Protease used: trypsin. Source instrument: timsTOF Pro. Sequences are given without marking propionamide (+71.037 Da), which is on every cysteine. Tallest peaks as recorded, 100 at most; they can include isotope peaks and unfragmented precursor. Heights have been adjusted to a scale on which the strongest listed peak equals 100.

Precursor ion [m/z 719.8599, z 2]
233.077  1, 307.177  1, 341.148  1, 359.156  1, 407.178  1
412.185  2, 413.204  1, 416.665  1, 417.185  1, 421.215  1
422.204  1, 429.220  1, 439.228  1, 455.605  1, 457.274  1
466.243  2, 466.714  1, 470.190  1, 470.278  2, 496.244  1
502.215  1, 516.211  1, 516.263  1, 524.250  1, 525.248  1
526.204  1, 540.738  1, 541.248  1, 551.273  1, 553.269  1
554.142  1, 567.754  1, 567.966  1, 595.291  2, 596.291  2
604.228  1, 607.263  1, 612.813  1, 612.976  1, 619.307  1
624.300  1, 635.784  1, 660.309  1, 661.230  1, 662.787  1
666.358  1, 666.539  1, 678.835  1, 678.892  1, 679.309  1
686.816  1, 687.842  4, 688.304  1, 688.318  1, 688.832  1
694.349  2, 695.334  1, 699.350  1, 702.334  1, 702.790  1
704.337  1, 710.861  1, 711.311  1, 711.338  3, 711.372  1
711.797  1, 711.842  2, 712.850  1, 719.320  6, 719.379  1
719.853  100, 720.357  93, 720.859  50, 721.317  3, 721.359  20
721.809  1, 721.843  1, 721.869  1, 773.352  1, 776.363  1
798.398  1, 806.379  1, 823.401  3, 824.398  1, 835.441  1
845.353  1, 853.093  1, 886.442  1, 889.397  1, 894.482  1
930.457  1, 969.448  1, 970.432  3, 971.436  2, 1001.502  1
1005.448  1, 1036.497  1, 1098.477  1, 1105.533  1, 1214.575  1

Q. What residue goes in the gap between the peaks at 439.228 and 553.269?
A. The observed gap, 114.041, agrees with the residue mass of asparagine (N), 114.043.

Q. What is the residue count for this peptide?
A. Length: 11 residues.

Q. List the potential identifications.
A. ARLECEINTYR (near certain)

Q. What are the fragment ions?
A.
439.23 → y3
553.27 → y4
666.36 → y5
969.45 → y7
1098.48 → y8
470.28 → b4
773.35 → b6
886.44 → b7
551.27 → b9 2+
421.22 → y3-H2O
422.20 → y3-NH3
540.74 → y8-H2O 2+
624.30 → b10-NH3 2+
710.86 → prec-H2O 2+
711.34 → prec-NH3 2+
719.85 → prec 2+
711.84 → prec-NH3 2+ M+1
720.36 → prec 2+ M+1
720.86 → prec 2+ M+2
721.36 → prec 2+ M+3

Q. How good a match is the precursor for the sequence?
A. m/z (calc) = 719.8590; error = +1.2 ppm.

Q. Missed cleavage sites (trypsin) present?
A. 1 (after R2).

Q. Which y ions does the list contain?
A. y3, y4, y5, y7 and y8.